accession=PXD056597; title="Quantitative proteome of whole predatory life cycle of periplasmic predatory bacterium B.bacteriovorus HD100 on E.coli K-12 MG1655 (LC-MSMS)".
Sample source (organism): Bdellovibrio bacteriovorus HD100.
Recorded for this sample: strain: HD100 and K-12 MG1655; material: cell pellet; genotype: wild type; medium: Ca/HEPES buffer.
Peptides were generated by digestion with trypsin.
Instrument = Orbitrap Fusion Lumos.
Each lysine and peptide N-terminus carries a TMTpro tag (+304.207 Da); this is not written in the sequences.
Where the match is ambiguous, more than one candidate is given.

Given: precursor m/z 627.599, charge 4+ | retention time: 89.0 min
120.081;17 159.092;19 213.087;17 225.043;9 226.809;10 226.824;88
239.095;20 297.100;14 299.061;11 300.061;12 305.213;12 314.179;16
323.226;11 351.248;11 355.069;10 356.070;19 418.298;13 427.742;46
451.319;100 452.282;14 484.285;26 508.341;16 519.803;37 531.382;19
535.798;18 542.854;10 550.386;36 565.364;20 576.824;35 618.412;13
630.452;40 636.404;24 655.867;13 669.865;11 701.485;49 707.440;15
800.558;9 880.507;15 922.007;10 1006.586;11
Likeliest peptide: AHNLNLANWVPDLFM(+15.99)K - near certain
Modified residues: oxidation on M15
Chemical formula: C103[13C]14H181N25[15N]4O29S
Bonds covered: 8 of 15
Protein match: Ribonucleoside-diphosphate reductase (nrdA, Q6MLM3)
Position in protein: 326-341
Order not shown by the fragments: A1-N3, L4-N5, P11-M15
Fragment matches: 120.081 is immonium F, 159.092 is immonium W, 305.213 is cleaved tag, 314.179 is b3++, 427.742 is b5++, 451.319 is y1, 484.285 is b6++, 519.803 is b7++, 535.798 is y6++, 576.824 is b8++, 669.865 is b9++, 1006.586 is y6-CH4SO